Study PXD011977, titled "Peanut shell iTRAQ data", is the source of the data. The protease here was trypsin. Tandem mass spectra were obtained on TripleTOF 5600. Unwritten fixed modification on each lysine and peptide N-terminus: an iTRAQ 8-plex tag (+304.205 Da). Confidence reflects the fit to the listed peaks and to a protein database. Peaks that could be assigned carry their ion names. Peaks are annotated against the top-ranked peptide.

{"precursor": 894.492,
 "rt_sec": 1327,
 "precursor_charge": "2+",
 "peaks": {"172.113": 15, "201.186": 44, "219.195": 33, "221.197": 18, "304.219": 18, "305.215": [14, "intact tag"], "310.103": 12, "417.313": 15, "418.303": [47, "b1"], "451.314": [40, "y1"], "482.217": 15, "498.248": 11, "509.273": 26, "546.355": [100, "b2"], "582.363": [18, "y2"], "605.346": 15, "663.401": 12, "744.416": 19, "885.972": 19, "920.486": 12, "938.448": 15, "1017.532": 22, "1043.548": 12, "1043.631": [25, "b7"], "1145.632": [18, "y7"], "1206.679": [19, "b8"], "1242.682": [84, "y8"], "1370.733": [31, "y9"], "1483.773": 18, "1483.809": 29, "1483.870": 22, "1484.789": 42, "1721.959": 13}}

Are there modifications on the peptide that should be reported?
No, nothing to report.

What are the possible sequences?
1. LQPSEAIYMK, probability 98%

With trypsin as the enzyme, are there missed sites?
No, none.

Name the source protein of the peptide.
Glucose-6-phosphate 1-dehydrogenase (Ahy_A01g003929, A0A445EUJ0), residues 363 to 372 (other genes whose proteins hold it: 1).